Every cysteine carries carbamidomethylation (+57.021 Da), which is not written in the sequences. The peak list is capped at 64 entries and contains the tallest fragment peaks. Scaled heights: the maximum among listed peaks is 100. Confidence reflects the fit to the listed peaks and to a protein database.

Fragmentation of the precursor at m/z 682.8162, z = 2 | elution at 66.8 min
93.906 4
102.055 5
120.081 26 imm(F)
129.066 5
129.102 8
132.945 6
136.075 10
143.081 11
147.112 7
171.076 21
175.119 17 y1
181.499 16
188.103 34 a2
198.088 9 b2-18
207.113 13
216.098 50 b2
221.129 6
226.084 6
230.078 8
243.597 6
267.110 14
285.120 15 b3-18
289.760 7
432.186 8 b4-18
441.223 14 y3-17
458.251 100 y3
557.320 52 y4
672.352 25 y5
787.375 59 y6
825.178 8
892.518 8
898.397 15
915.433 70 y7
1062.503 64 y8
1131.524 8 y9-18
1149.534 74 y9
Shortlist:
1) NTSFQDDVPWR	almost certain, 99%
Modified residues: none | Theoretical neutral mass: 1363.6157 Da | Source protein: Uncharacterized protein (KIW84_031567, A0A9D5AVE4)

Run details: In terms of species, the sample is from Lathyrus oleraceus. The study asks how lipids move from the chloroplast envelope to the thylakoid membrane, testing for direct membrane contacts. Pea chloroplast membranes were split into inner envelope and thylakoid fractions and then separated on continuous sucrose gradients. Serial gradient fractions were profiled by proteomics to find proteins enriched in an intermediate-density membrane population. Conditions of this sample: material: chloroplast membrane fraction; extract: sucrose gradient membrane fraction, in-gel tryptic digest. Proteolytic enzyme: trypsin. Instrument | Orbitrap Eclipse.